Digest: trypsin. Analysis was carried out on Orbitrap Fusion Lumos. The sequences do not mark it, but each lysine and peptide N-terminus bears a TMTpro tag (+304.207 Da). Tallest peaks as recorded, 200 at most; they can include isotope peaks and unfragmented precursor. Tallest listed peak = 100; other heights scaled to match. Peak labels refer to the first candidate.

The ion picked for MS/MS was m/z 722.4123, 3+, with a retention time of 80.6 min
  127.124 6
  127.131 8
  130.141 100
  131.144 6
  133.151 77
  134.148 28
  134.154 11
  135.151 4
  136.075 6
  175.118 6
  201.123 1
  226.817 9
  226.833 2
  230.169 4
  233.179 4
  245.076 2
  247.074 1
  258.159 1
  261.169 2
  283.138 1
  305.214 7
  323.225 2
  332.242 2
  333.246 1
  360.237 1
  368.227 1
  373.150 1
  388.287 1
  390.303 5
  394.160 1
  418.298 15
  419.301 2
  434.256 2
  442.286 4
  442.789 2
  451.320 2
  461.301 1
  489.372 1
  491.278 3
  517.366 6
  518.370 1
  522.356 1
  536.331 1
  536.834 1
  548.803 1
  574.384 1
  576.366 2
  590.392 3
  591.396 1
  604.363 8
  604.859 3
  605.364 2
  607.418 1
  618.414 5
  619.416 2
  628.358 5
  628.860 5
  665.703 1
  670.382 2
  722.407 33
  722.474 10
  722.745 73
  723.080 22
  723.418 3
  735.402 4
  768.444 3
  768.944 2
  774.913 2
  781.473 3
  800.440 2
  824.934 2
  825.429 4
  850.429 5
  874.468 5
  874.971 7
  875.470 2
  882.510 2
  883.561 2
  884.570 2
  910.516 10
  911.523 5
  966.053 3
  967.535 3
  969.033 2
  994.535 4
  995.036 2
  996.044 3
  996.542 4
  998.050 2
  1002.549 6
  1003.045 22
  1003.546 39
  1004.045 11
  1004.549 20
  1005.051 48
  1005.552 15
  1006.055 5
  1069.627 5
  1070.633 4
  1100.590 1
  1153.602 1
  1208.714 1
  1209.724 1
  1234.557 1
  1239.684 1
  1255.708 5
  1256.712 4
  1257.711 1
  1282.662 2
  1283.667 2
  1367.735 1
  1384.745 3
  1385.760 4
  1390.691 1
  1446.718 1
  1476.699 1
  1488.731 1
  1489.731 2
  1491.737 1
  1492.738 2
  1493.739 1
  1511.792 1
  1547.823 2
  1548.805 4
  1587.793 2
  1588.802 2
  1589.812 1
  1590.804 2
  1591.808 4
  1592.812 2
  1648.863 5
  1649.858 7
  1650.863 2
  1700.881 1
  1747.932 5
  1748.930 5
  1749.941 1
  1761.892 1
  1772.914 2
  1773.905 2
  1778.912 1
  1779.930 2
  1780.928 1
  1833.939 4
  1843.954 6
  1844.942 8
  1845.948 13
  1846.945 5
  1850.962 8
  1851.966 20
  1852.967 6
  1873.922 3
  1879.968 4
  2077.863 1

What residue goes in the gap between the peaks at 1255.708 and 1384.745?
The residue matching the gap of 129.037 is glutamate (E), residue mass 129.043.

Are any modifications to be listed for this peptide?
Negative.

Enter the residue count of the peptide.
12 residues long.

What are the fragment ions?
y1 at 175.118, y2 at 607.418, y4 at 883.561, y4++ at 442.286, y6 at 1069.627, y7 at 1255.708, y7++ at 628.358, y8 at 1384.745, y9 at 1547.823, y10 at 1648.863, y10++ at 824.934, y11 at 1747.932, y11++ at 874.468, b1 at 418.298, b2 at 517.366, b3 at 618.414, b4 at 781.473, b5 at 910.516, b8 at 1282.662, y2-NH3 at 590.392, y8-NH3 at 1367.735, a1 at 390.303, a2 at 489.372, prec+++ at 722.407, internal EWG at 373.150, internal TYE at 394.160, Y immonium at 136.075, tag ion at 305.214, reporter at 127.124, reporter at 127.131, reporter at 130.141, reporter at 131.144, reporter at 133.151, reporter at 134.148, reporter at 134.154, reporter at 135.151, b1 isotope at 419.301, y4++ isotope at 442.789, b2 isotope at 518.370, y2-NH3 isotope at 591.396, b3 isotope at 619.416, y7++ isotope at 628.860, prec+++ isotope at 722.745, prec+++ 2nd isotope at 723.080, prec+++ 3rd isotope at 723.418, y11++ isotope at 874.971, y11++ 2nd isotope at 875.470, y4 isotope at 884.570, b5 isotope at 911.523, y6 isotope at 1070.633, y7 isotope at 1256.712, y7 2nd isotope at 1257.711, b8 isotope at 1283.667, y8 isotope at 1385.760, y10 isotope at 1649.858, y10 2nd isotope at 1650.863, y11 isotope at 1748.930, y11 2nd isotope at 1749.941

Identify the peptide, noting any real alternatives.
IVTYEWGEYLKR
ID confidence: 99%
Runners-up: n/a